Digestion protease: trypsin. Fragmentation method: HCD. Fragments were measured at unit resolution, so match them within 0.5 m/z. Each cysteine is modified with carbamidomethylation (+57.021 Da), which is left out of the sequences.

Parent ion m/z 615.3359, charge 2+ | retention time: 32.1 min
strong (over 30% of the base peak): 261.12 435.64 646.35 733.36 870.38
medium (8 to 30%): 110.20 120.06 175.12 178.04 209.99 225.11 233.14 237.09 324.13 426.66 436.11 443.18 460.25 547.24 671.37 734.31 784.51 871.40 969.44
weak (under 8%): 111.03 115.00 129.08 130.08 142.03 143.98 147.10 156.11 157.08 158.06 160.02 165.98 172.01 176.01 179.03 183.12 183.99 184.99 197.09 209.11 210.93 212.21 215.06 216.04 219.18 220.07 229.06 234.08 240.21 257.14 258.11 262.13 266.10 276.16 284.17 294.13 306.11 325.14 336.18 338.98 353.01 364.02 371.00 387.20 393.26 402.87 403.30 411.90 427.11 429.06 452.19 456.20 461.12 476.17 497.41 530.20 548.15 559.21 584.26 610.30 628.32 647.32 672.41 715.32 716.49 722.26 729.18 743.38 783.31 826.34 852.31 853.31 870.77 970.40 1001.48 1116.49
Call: IFVHSVSPSTR 99%
Chemical formula: C55H88N16O16
Share of listed intensity explained: 59%
Backbone bonds with an ion: 9 of 10
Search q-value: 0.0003
Stretches of unproven order: P8-S9
Ions assigned:
  110.20 Imm-H
  120.06 Imm-F
  158.06 y1-NH3
  175.12 y1
  233.14 a2
  258.11 y2-H2O
  261.12 b2
  276.16 y2
  324.13 y6²⁺
  426.66 y8-H2O²⁺
  435.64 y8²⁺
  443.18 y4-NH3
  460.25 y4
  461.12 y4 isotope
  497.41 b4
  530.20 y5-NH3
  547.24 y5
  548.15 y5 isotope
  584.26 b5
  628.32 y6-H2O
  646.35 y6
  647.32 y6 isotope
  715.32 y7-H2O
  733.36 y7
  734.31 y7 isotope
  870.38 y8
  969.44 y9
  970.40 y9 isotope
  1116.49 y10